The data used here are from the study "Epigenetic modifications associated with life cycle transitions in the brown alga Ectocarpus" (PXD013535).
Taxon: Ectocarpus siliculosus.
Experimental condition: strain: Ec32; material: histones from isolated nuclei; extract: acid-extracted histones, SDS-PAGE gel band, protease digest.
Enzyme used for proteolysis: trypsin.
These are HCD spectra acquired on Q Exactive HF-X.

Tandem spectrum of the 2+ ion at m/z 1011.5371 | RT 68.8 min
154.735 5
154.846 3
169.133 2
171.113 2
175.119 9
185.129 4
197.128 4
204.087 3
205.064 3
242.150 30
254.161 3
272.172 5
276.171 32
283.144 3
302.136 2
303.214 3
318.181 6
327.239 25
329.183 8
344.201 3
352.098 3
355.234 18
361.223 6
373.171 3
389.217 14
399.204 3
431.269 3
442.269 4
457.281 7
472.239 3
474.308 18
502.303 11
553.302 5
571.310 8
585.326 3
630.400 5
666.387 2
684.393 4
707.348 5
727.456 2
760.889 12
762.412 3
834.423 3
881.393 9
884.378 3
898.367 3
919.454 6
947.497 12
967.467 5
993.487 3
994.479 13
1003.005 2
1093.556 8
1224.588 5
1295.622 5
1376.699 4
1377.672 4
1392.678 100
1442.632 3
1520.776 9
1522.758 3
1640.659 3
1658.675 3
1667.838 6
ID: LAGLFKPAMVIC[Propionamide]GGSAYPR
Assignment confidence: highly likely, 90%
PTMs: propionamide on C12
Formula: C92H148N24O23S2
Monoisotopic mass: 2021.0591 Da
Precursor error: +0.3 ppm
Share of listed intensity explained: 72%
Backbone bonds with an ion: 13 of 18
Precursor neutral mass: 2021.060 Da
Fragment ions: int(GL) at 171.113, y1 at 175.119, b2 at 185.129, b3 at 242.150, y2-H2O at 254.161, y2 at 272.172, int(FK) at 276.171, int(GLF) at 318.181, a4 at 327.239, int(MVI) at 344.201, b4 at 355.234, int(AGLF) at 389.217, int(PAMV) at 399.204, a5 at 474.308, b5 at 502.303, b6 at 630.400, y7 at 707.348, b7 at 727.456, y14++ at 760.889, y15++ at 834.423, y8 at 881.393, y9 at 994.479, y10 at 1093.556, y11 at 1224.588, y12 at 1295.622, y13 at 1392.678, y14 at 1520.776, y15 at 1667.838